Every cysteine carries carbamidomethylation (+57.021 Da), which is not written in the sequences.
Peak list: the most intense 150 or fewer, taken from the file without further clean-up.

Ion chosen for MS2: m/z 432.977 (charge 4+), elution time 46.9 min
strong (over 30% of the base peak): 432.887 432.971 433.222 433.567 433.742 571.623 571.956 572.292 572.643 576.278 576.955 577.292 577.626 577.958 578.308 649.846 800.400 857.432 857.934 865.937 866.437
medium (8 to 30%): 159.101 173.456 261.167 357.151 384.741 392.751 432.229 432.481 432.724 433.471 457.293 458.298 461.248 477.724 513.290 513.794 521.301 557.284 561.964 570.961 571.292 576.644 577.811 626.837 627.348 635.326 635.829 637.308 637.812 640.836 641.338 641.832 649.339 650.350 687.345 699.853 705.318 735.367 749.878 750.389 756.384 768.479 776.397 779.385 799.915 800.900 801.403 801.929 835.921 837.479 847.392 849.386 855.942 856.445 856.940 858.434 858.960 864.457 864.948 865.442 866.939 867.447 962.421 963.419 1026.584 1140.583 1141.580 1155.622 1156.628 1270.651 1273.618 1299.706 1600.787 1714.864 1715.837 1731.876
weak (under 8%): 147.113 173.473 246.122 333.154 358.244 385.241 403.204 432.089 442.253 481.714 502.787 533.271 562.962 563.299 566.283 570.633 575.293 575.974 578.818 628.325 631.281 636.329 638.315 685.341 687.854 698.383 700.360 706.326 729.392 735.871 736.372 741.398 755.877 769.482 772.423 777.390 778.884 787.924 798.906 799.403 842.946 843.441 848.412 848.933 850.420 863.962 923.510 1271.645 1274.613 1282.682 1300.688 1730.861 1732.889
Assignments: y1 (147.113), z4 (457.293), z7 (768.479), z7^2 (384.741), z8^2 (442.253), z10^2 (513.290), z12^2 (635.326), z13^2 (699.853), z14^2 (735.367), z15^2 (778.884), c2 (261.167), c4 (461.248), c6 (705.318), c9 (962.421), c9^2 (481.714), c12 (1273.618), c12^2 (637.308), c14^2 (749.878), c15^2 (800.400), z4+H (458.298), z7+H (769.482), z10+H (1026.584), z11+H (1155.622), z12+H (1270.651), parent^2 (864.948), z7^2 M+1 (385.241), z10^2 M+1 (513.794), z12^2 M+1 (635.829), z12^2 M+2 (636.329), c12^2 M+1 (637.812), c12^2 M+2 (638.315), z13^2 M+1 (700.360), c6 M+1 (706.326), z14^2 M+1 (735.871), z14^2 M+2 (736.372), z15^2 M+1 (779.385), c15^2 M+1 (800.900), c15^2 M+2 (801.403), parent^2 M+1 (865.442), c9 M+1 (963.419), z11+H M+1 (1156.628), z12+H M+1 (1271.645), c12 M+1 (1274.613)
Putative peptide: RSAEDEAADLPTKPTK (prob. 0.99)
Modified residues: none
Matched intensity: 22%
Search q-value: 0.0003
Protein's organism: Mus musculus
Neutral mass: 1727.879 Da

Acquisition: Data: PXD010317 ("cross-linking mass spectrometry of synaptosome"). The sample analysed here came from Mus musculus. The digestion used trypsin. The fragmentation method was ETD, and the measurements were made on LTQ Orbitrap Elite.